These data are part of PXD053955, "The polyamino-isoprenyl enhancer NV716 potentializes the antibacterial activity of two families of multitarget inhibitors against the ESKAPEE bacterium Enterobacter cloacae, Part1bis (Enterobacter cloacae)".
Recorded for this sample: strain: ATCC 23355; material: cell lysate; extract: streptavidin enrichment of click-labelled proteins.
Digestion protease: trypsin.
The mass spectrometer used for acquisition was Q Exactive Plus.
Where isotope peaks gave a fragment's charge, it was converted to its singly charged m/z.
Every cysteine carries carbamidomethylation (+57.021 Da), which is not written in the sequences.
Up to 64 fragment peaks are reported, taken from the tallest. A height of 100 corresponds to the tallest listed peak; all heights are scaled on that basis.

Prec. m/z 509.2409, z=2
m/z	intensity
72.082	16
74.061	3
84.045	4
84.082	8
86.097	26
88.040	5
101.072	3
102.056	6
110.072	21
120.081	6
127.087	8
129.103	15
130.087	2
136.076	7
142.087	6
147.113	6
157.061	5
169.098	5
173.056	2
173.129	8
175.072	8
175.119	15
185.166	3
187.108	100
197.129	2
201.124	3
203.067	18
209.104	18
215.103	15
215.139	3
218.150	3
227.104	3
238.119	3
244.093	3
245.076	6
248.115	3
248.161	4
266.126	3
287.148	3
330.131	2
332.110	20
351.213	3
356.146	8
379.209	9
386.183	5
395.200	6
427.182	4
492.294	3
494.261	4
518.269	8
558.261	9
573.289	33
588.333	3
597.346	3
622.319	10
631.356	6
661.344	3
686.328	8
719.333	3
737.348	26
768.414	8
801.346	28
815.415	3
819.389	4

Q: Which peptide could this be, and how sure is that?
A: SDEIPEEAK (confidence 99%)

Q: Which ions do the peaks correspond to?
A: immonium E-H2O 84.05, immonium K-NH3 84.08, immonium L/I 86.10, immonium D 88.04, immonium E 102.06, y1-H2O 129.10, y1-NH3 130.09, y1 147.11, a2 175.07, y2-NH3 201.12, b2 203.07, y2 218.15, y5^2 287.15, internal EEA 330.13, b3 332.11, internal PEE 356.15, b4-H2O 427.18, y5 573.29, y7 815.42

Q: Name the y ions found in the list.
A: y1, y2, y5 and y7.

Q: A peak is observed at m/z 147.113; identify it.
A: The peak at m/z 147.113 is assigned to y1, which represents the last residue (K), charge 1+.